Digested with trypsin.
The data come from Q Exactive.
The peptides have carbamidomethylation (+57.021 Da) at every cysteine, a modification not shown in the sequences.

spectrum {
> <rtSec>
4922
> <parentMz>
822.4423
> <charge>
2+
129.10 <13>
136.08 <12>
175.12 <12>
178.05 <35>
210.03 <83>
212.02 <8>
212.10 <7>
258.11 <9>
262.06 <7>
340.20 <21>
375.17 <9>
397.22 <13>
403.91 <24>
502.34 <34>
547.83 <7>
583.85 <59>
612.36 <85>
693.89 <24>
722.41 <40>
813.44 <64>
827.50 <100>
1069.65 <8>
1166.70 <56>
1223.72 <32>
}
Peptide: EAGYGPGGKPLDITIR
Certainty: 0.99
Also possible: nothing close
Mods: none
Molecular formula: C73H118N20O23
Precursor error: +1.3 ppm
Explained intensity: 75%
Bond coverage: 8 of 15
Measured neutral mass: 1642.870 Da
What each peak is: {"y(1)": 175.12, "y(4)": 502.34, "y(7)": 827.50, "y(10)": 1069.65, "y(11)": 1166.70, "y(11)++": 583.85, "y(12)": 1223.72, "y(12)++": 612.36, "y(13)++": 693.89, "y(14)++": 722.41, "b(3)": 258.11, "precursor-H2O++": 813.44, "int. GPG": 212.10, "int. PGGK": 340.20, "int. GYGP": 375.17, "immonium Y": 136.08}